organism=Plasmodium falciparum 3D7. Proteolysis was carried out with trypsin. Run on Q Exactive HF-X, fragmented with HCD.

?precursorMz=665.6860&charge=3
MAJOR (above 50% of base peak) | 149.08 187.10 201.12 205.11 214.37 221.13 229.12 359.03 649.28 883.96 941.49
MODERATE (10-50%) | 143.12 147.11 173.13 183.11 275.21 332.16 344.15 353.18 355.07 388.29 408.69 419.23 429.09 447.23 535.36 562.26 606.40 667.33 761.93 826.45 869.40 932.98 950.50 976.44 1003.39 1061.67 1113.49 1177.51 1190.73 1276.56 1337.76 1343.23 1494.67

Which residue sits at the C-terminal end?
That is lysine (K).

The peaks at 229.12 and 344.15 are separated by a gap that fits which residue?
The difference is 115.03, which corresponds to aspartate (D), residue mass 115.03.

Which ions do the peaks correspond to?
147.11: y1, 275.21: y2, 388.29: y3, 535.36: y4, 606.40: y5, 1061.67: y9, 1190.73: y10, 1337.76: y11, 761.93: y13(2+), 826.45: y14(2+), 883.96: y15(2+), 941.49: y16(2+), 229.12: b2, 344.15: b3, 1177.51: b10, 932.98: y16-17(2+), 201.12: a2

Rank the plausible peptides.
IDDEGQFEKDLVAFLKK [high, 99%]

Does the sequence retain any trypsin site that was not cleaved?
2 found, after K9 and K16.

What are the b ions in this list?
b2, b3 and b10.

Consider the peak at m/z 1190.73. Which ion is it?
Identity of m/z 1190.73: y10 - the last 10 residues (EKDLVAFLKK), charge 1+.